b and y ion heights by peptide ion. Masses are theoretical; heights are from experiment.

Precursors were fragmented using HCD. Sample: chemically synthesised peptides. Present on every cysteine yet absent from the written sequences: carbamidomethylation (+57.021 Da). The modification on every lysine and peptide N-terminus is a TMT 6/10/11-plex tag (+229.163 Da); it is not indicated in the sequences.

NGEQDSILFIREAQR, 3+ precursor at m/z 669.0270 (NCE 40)
pk 175.119 99 y1
pk 303.178 7 y2
pk 330.183 4 y5++
pk 344.213 28 b1
pk 374.215 36 y3
pk 386.725 5 y6++
pk 401.235 21 b2
pk 460.259 8 y7++
pk 503.257 31 y4
pk 516.801 8 y8++
pk 530.277 69 b3
pk 573.343 6 y9++
pk 616.859 100 y10++
pk 658.336 23 b4
pk 659.358 9 y5
pk 674.373 6 y11++
pk 738.402 20 y12++
pk 751.912 7 b11++
pk 772.442 2 y6
pk 773.363 98 b5
pk 802.923 7 y13++
pk 816.433 8 b12++
pk 831.434 15 y14++
pk 851.952 6 b13++
pk 860.395 83 b6
pk 915.981 22 b14++
pk 919.511 6 y7
pk 973.479 33 b7
pk 1032.595 5 y8
pk 1086.563 14 b8
pk 1145.679 2 y9
pk 1232.711 3 y10
pk 1346.715 1 b10
pk 1347.738 2 y11

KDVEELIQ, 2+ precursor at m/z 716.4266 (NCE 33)
pk 147.076 14 y1
pk 260.160 9 y2
pk 465.787 8 b4++
pk 530.308 53 b5++
pk 586.850 100 b6++
pk 643.392 48 b7++
pk 702.455 2 b2
pk 930.566 2 b4
pk 1059.609 6 b5
pk 1172.693 8 b6
pk 1285.777 3 b7

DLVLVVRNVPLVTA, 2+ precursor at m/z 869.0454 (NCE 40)
pk 191.103 15 y2
pk 345.197 100 b1
pk 458.281 48 b2
pk 500.308 11 y5
pk 512.839 23 b7++
pk 557.350 46 b3
pk 569.861 14 b8++
pk 619.395 13 b9++
pk 667.922 17 b10++
pk 670.434 60 b4
pk 724.464 19 b11++
pk 769.502 45 b5
pk 773.998 6 b12++
pk 868.570 15 b6
pk 968.589 6 y9
pk 1067.657 7 y10
pk 1180.741 9 y11
pk 1237.783 7 b9
pk 1279.810 8 y12
pk 1392.894 15 y13

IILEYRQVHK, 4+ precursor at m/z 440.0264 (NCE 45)
pk 257.171 12 y2++
pk 343.254 100 b1
pk 376.276 72 y1
pk 448.785 1 y5++
pk 456.338 50 b2
pk 509.318 19 b6++
pk 513.335 22 y2
pk 530.317 6 y6++
pk 569.422 16 b3
pk 573.348 6 b7++
pk 594.838 4 y7++
pk 612.403 5 y3
pk 651.380 3 y8++
pk 698.465 20 b4
pk 707.922 1 y9++
pk 740.462 2 y4
pk 861.528 5 b5
pk 1059.626 2 y6

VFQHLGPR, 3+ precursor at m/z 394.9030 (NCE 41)
pk 165.100 2 y3++
pk 175.119 36 y1
pk 272.172 9 y2
pk 329.193 51 y3
pk 329.239 100 b1
pk 371.216 1 b4++
pk 442.277 47 y4
pk 476.307 65 b2
pk 579.336 10 y5
pk 604.366 34 b3
pk 707.395 1 y6
pk 854.463 2 y7